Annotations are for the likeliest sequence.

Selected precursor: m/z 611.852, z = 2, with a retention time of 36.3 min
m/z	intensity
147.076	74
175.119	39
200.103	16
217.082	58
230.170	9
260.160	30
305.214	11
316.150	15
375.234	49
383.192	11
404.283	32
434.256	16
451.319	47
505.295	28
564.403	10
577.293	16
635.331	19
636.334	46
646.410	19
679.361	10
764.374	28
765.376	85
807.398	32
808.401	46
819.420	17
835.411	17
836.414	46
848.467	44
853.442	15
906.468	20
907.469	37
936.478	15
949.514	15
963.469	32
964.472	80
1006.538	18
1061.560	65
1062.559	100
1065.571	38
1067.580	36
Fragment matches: 175.119 y1 | 305.214 whole tag | 375.234 y3 | 404.283 b1 | 577.293 y5 | 646.410 b3 | 819.420 y7 | 848.467 b5 | 949.514 b6
Ranking:
1. [+304.2071]-VLESDTVR, probable
Molecular formula: C46[13C]7H92N12[15N]2O18
Share of listed intensity explained: 18%
Backbone bonds with an ion: 5 of 7
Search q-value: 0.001
Protein match: ATP-binding cassette sub-family F member 3 (Abcf3, Q8K268)
Protein's organism: Mus musculus
Observed mass: 1221.689 Da
Order not fixed by the main ion series: L2-E3, S4-D5

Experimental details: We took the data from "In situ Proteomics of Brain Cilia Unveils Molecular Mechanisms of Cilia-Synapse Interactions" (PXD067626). Organism of origin: Mus musculus. Conditions of this sample: extract: streptavidin-enriched biotinylated proteins; fraction: fraction 1. Cleavage enzyme: trypsin. Fragmented by HCD.